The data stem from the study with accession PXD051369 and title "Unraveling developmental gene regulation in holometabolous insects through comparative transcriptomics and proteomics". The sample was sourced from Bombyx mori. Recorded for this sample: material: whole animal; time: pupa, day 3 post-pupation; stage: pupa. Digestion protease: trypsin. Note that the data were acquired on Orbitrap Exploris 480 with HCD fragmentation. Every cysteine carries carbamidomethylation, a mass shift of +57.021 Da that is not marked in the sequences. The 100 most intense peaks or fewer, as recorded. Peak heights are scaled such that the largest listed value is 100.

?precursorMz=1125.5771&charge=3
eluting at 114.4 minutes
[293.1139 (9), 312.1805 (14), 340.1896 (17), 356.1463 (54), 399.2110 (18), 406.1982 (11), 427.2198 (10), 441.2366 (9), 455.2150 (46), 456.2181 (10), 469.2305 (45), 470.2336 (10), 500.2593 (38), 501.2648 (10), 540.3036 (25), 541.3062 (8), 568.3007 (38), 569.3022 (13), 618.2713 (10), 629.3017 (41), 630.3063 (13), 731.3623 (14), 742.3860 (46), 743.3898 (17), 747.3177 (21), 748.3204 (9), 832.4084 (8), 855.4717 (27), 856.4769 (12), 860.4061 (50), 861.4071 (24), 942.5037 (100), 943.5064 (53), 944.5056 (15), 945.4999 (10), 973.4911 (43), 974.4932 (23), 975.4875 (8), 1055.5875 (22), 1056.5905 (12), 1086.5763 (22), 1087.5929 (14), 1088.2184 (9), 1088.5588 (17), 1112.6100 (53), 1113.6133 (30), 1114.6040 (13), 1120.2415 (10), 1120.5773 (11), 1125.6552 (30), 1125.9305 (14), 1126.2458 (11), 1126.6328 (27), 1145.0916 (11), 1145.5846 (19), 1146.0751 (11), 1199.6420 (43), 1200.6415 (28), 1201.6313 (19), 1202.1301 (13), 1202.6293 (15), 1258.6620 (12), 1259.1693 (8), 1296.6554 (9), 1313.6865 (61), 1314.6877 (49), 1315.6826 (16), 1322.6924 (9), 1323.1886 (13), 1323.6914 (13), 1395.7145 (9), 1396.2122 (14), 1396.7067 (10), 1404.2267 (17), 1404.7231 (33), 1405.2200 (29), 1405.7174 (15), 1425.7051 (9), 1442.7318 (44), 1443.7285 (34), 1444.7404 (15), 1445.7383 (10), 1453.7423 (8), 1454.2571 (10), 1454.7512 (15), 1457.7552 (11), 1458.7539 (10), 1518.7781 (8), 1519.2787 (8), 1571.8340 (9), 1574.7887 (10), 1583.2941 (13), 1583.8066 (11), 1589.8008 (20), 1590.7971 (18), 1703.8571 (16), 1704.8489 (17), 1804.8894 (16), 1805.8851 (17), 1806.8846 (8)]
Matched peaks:
int. YE	293.1139
y2	312.1805
b3	340.1896
int. PEE	356.1463
y3	399.2110
int. YEI	406.1982
a4	441.2366
int. PEEV	455.2150
int. PEEV isotope	456.2181
b4	469.2305
b4 isotope	470.2336
y4	500.2593
y4 isotope	501.2648
a5	540.3036
a5 isotope	541.3062
b5	568.3007
b5 isotope	569.3022
y5	629.3017
y5 isotope	630.3063
b6	731.3623
y6	742.3860
y6 isotope	743.3898
int. PEEVYE	747.3177
int. PEEVYE isotope	748.3204
a7	832.4084
y7	855.4717
y7 isotope	856.4769
b7	860.4061
b7 isotope	861.4071
y8	942.5037
y8 isotope	943.5064
y8 2nd isotope	944.5056
a8	945.4999
b8	973.4911
b8 isotope	974.4932
y9	1055.5875
y9 isotope	1056.5905
b9	1086.5763
y10	1112.6100
y10 isotope	1113.6133
y20++	1145.0916
y20++ isotope	1145.5846
y11	1199.6420
y11 isotope	1200.6415
y12-NH3	1296.6554
y12	1313.6865
y12 isotope	1314.6877
y12 2nd isotope	1315.6826
y23++	1322.6924
y23++ isotope	1323.1886
y23++ 2nd isotope	1323.6914
y24-NH3++	1395.7145
y24-NH3++ isotope	1396.2122
y24-NH3++ 2nd isotope	1396.7067
y24++	1404.2267
y24++ isotope	1404.7231
y24++ 2nd isotope	1405.2200
y24++ 3rd isotope	1405.7174
y13-NH3	1425.7051
y13	1442.7318
y13 isotope	1443.7285
y13 2nd isotope	1444.7404
y13 3rd isotope	1445.7383
y25++	1453.7423
b12	1457.7552
b12 isotope	1458.7539
y14	1589.8008
y14 isotope	1590.7971
y15	1703.8571
y15 isotope	1704.8489
y16	1804.8894
y16 isotope	1805.8851
y16 2nd isotope	1806.8846
Candidates, best first:
1. LPEEVYEIIKNELTNFENSGISLLETSHR [firm]
PTMs: none
Formula: C149H236N38O51
Protein match: Phosphoserine aminotransferase (692964, Q2F5M8)
Location: 14-42
Order not fixed by the main ion series: L1-E3, K10-E12, H28-R29